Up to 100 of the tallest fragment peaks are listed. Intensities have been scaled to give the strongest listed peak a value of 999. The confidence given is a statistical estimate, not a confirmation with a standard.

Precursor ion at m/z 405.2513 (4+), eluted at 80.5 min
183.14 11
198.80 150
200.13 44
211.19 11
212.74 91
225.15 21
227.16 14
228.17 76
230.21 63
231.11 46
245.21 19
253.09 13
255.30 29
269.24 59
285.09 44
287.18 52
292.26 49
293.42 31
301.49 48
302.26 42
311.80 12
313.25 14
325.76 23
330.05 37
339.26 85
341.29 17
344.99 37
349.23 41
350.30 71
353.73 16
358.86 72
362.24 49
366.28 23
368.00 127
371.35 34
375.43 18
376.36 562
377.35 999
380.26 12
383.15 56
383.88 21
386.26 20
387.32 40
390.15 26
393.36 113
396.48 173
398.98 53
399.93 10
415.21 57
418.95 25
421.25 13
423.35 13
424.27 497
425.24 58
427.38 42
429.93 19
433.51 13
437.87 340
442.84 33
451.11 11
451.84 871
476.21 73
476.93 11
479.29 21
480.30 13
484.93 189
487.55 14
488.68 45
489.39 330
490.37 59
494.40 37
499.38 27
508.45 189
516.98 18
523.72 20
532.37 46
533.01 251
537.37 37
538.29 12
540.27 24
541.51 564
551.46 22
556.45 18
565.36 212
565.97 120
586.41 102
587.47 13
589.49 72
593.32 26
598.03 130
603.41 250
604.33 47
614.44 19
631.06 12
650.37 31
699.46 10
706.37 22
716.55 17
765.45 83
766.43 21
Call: [TMT6plex]-GHILDHLNLK[TMT6plex]
How sure: 0.99
Other possibilities: -
PTMs: a TMT 6/10/11-plex tag on the N-terminus and a TMT 6/10/11-plex tag on K10
Calculated monoisotopic mass: 1616.9768 Da
Matched intensity: 62%
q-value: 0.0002
Protein: Zinc finger and BTB domain-containing protein 39 (ZBTB39, O15060)
Protein's organism: Homo sapiens
Precursor neutral mass: 1616.976 Da
Residues the ladder does not order: none
Fragment matches: y1 at 376.36 | y2 at 489.39 | y3 at 603.41 | y6^2+ at 484.93 | y7^2+ at 541.51 | y8^2+ at 598.03 | b1 at 287.18 | b2 at 424.27 | b2^2+ at 212.74 | b3 at 537.37 | b4 at 650.37 | b5 at 765.45 | b6^2+ at 451.84 | b7^2+ at 508.45 | b7^3+ at 339.26 | b8^2+ at 565.36 | b8^3+ at 377.35 | y3-17 at 586.41 | b2 M+1 at 425.24 | y2 M+1 at 490.37 | b3 M+1 at 538.29 | y3-17 M+1 at 587.47 | y3 M+1 at 604.33 | b5 M+1 at 766.43

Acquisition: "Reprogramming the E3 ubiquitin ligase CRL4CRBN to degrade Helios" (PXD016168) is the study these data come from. The specimen is from Homo sapiens. Experimental condition: run type: fraction series; strain: Jurkat; material: cells; health: T-cell acute lymphoblastic leukemia cell line; time: 4 hours; tmt channels: vehicle (DMSO) x3, ALV1 1 µM, ALV2 1 µM; fraction: 24. Digestion was done with trypsin. The measurements used Orbitrap Fusion Lumos as the mass spectrometer and CID for fragmentation. Expect fragment mass errors of up to 0.5 m/z.